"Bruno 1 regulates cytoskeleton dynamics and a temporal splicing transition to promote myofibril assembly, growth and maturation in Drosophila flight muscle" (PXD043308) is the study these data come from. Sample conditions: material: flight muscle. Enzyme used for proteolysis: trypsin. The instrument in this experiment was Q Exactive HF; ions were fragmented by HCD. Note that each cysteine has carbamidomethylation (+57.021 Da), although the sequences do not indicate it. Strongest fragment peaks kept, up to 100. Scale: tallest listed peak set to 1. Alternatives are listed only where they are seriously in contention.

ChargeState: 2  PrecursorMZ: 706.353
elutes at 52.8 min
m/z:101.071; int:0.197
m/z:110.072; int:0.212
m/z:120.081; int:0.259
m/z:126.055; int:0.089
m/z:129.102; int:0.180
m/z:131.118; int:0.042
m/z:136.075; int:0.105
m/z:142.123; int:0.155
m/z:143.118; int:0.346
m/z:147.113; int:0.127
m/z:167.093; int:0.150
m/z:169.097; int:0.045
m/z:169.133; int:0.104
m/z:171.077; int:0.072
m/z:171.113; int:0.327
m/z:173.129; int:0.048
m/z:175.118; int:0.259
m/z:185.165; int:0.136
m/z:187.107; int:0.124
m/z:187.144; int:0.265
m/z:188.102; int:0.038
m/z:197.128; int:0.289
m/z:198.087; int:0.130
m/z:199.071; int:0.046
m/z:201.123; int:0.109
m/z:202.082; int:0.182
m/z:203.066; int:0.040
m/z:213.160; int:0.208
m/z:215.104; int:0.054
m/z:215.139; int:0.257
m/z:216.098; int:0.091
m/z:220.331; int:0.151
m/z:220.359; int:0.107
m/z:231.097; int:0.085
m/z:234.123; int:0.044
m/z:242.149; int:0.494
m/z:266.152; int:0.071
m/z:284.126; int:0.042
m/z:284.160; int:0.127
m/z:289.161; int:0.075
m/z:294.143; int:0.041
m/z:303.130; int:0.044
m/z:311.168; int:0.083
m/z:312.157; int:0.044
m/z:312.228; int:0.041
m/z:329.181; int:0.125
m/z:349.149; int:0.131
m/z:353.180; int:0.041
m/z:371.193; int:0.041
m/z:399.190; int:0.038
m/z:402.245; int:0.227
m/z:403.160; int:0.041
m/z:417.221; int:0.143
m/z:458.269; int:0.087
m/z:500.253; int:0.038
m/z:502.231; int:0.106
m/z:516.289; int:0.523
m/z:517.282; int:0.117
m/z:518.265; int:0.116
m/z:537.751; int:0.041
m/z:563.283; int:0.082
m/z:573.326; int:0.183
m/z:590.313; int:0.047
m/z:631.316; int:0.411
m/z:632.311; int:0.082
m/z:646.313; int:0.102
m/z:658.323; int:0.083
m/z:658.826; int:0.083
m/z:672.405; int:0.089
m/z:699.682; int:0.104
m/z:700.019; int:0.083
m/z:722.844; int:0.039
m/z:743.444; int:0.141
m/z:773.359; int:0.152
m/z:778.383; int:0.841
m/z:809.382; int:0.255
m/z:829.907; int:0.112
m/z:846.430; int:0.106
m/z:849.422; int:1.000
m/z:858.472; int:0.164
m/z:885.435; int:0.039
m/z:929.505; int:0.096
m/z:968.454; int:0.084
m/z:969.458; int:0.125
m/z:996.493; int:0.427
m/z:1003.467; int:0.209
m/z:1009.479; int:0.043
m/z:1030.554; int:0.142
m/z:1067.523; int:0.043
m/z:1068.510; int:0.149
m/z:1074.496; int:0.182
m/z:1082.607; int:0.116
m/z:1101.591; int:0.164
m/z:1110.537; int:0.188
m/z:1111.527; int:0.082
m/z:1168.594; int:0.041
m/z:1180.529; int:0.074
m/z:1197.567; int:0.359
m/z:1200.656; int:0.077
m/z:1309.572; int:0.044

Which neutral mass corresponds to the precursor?
1410.691 Da; that is (m/z − 1.00728) times 2.

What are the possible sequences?
#1 LTSNFAFDVQNR | 99%

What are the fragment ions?
m/z 101.071: Q immonium
m/z 120.081: F immonium
m/z 175.118: y1
m/z 187.144: a2
m/z 197.128: b2-H2O
m/z 215.139: b2
m/z 284.160: b3-H2O
m/z 289.161: y2
m/z 303.130: int. TSN
m/z 349.149: int. SNF
m/z 399.190: b4-NH3
m/z 417.221: y3
m/z 516.289: y4
m/z 563.283: b5
m/z 631.316: y5
m/z 778.383: y6
m/z 849.422: y7
m/z 996.493: y8
m/z 1110.537: y9
m/z 1180.529: y10-NH3
m/z 1197.567: y10
Likely co-fragmented peptide: LVVATADATLPVSR [z=2] - b2 213.160, b3 312.228, y4 458.269, y6 672.405, y7 743.444, y8 858.472, y9 929.505, y10 1030.554, y11 1101.591, y12 1200.656